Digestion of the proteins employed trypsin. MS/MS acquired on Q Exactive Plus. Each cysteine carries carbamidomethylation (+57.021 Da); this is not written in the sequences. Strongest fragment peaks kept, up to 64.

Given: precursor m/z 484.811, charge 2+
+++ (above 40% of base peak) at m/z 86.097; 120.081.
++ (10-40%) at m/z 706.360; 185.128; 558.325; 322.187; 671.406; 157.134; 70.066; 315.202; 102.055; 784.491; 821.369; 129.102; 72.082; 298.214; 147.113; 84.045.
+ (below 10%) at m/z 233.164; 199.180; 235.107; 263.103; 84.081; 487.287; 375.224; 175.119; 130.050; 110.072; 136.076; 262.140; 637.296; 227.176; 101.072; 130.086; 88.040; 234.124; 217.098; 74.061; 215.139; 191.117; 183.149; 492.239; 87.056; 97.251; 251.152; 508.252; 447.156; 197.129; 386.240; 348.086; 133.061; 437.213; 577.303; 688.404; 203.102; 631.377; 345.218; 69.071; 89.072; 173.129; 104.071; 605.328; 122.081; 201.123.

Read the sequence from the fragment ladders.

A neutral mass of 967.607 Da follows from the precursor at m/z 484.811 with charge 2+.

Beginning at water plus a proton (19.018), read the y ions from the C-terminus:
y1 147.113: +128.095 = K
y3 315.202: +168.089 = possibly A + P
y4 386.240: +71.038 = A
y5 487.287: +101.047 = T
y6 558.325: +71.038 = A
y7 671.406: +113.081 = L/I
y8 784.491: +113.085 = L/I
Between the last y ion and the whole peptide (MH+): 184.12 = possibly A + L/I

b ions in order from the N-terminus, measured from a proton (1.007):
b2 185.128: +184.121 = possibly A + L/I
b3 298.214: +113.086 = L/I

That gives [184.121]LLATA[168.089]K; these steps do not settle the rest. L = Leu or Ile.

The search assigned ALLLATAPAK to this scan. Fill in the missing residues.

AL weighs 184.121, for the gap of 184.121.
PA weighs 168.090, for the gap of 168.089.
Its calculated mass is 967.607 Da, and the precursor gives 967.607.

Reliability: 99%
Fragment ions: {"147.113": "y1", "315.202": "y3", "386.240": "y4", "487.287": "y5", "558.325": "y6", "671.406": "y7", "784.491": "y8", "185.128": "b2", "298.214": "b3", "129.102": "y1-18", "130.086": "y1-17", "201.123": "y2-17", "157.134": "a2", "199.180": "internal-LL-28", "227.176": "internal-LL", "70.066": "imm. P", "74.061": "imm. T", "84.081": "imm. K-17", "86.097": "imm. L/I"}